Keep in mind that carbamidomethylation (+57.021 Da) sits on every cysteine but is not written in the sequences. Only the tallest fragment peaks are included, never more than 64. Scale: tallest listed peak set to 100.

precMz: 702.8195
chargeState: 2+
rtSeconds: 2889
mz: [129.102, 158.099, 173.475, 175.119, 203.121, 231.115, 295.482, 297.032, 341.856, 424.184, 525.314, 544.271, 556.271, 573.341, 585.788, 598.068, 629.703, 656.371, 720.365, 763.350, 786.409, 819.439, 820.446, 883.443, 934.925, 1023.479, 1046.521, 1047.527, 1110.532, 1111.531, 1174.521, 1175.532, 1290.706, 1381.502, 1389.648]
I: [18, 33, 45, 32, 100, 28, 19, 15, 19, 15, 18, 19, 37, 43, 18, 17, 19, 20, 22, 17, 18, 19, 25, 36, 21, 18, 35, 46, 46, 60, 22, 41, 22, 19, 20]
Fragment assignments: y1 175.119, y5 573.341, y6 720.365, y7 883.443, y10 1174.521, b2 231.115, y6-CH4SO 656.371, y7-CH4SO 819.439, a2 203.121
Call: MVSGM[Oxidation]YM[Oxidation]GELVR 0.90
Formula: C58H97N15O19S3; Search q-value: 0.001; Protein's organism: Mus musculus; Residues the ladder does not order: M1-V2, S3-M5, G8-V11

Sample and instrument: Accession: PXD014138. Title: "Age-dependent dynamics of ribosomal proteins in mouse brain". Derived from Mus musculus. Sample conditions: strain: CD-1 IGS. enzyme=trypsin. Mass spectrometer: Orbitrap Fusion.